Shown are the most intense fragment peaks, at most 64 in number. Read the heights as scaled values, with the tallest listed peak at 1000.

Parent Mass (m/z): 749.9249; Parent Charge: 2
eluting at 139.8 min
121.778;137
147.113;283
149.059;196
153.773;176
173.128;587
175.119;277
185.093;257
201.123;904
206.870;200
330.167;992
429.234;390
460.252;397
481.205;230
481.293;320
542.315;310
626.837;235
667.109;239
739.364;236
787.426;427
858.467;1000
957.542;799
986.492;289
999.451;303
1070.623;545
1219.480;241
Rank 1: SLEVLVADLVNAQK
Conf.: 99%
Also possible: nothing close
PTMs: none | Bonds covered: 8 of 13 | Order not fixed by the main ion series: S1-L2, D8-V10, N11-Q13
Fragment assignments: {"y1": 147.11, "a2": 173.13, "b2": 201.12, "b3": 330.17, "b4": 429.23, "y4": 460.25, "b5": 542.32, "y7": 787.43, "y8": 858.47, "y9": 957.54, "y10": 1070.62}

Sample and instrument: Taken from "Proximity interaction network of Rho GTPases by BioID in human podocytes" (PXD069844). The analysed material came from Homo sapiens. Sample details: material: immortalized podocytes, streptavidin pulldown. Digestion of the proteins employed trypsin. Measured on Orbitrap Fusion.